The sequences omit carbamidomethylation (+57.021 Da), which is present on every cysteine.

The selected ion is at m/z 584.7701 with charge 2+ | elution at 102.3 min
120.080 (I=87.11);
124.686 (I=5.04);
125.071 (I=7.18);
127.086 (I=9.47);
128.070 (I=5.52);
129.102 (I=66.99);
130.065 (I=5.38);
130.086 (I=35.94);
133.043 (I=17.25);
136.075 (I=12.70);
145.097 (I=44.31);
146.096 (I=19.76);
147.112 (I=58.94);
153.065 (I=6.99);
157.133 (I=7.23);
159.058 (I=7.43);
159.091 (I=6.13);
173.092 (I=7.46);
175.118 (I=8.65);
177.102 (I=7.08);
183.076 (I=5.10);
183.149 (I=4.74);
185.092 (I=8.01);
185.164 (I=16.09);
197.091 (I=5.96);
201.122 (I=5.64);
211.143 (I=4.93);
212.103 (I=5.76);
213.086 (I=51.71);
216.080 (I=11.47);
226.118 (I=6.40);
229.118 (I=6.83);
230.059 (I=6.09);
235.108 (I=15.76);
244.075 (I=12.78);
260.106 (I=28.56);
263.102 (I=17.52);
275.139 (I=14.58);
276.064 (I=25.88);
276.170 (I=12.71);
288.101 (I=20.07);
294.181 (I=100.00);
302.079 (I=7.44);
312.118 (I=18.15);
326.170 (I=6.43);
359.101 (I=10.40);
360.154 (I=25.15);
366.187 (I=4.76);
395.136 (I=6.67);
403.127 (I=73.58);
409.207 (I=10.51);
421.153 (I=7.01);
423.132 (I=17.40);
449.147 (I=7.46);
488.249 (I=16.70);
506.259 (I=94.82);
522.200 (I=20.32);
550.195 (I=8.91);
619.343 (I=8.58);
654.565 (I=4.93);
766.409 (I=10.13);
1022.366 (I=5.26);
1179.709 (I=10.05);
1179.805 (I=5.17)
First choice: [Delta:H(2)C(2)]-TCDFLPDFK
How sure: fairly high
Runners-up: none
Calculated monoisotopic mass: 1167.5270 Da; Mass error: -1.2 ppm; Protein: Serpin B8 (SERPINB8, P50452); Location: 97-105; Organism: Homo sapiens; Neutral mass: 1167.526 Da
Peaks accounted for: 294.18 y2+, 506.26 y4+, 120.08 immonium F, 403.13 b3+, 129.10 y1-H2O+, 147.11 y1+, 213.09 int(PD), 130.09 y1-NH3+, 260.11 a2+, 276.06 int(CD), 360.15 int(PDF), 522.20 a4+, 288.10 b2+, 263.10 int(DF), 423.13 int(CDF), 133.04 immonium C(cam), 488.25 y4-H2O+, 235.11 int(DF-CO), 276.17 y2-H2O+, 409.21 y3+, 766.41 y6+, 550.20 b4+, 619.34 y5+, 185.09 int(PD-CO), 326.17 int(LPD), 128.07 b1+, 211.14 int(LP), 183.15 int(LP-CO)

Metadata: The sample derives from Homo sapiens. Conditions of this sample: strain: OCI-AML5; material: cells. The peptides result from digestion with trypsin. MS instrument: Q Exactive HF | fragmentation: HCD.